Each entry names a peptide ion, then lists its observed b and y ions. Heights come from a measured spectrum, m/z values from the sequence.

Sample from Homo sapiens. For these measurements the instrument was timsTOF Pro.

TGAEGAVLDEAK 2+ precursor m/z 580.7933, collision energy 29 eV
230.114	44	b3
347.193	92	y3
359.156	100	b4
462.219	46	y4
575.304	30	y5
586.283	29	b7
674.372	52	y6
745.409	44	y7
802.430	39	y8
931.473	10	y9
1002.510	26	y10
1059.532	25	y11

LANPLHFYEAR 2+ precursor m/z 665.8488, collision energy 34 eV
246.156	87	y2
396.224	100	b4
538.262	18	y4
646.367	83	b6
685.330	36	y5
793.436	34	b7
822.389	24	y6
935.473	39	y7
1032.526	37	y8

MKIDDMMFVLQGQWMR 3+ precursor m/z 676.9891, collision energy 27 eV
306.159	21	y2
310.652	99	y4 2+
403.192	12	y6 2+
459.734	67	y7 2+
488.254	22	b4
492.239	33	y3
556.253	82	b9 2+
603.281	60	b5
612.795	31	b10 2+
620.297	10	y4
677.319	100	y5
734.321	30	b6
805.377	65	y6
865.362	29	b7
918.461	63	y7
1012.430	53	b8
1111.498	80	b9
1164.598	13	y9
1224.583	70	b10

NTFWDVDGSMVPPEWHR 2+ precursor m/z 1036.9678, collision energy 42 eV
821.405	28	y6
1138.546	49	y9
1195.568	100	y10
1252.530	58	b11
1524.690	12	y13

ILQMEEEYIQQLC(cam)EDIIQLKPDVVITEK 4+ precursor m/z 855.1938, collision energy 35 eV
355.234	45	b3
377.203	100	y3
514.803	67	y9 2+
615.317	74	b5
744.360	22	b6
805.972	23	y14 2+
870.493	74	y15 2+
873.402	10	b7
900.504	60	y8
950.508	69	y16 2+
1007.050	45	y17 2+
1036.466	44	b8
1071.080	45	y18 2+
1135.109	27	y19 2+
1149.550	51	b9
1277.608	10	b10
1405.667	12	b11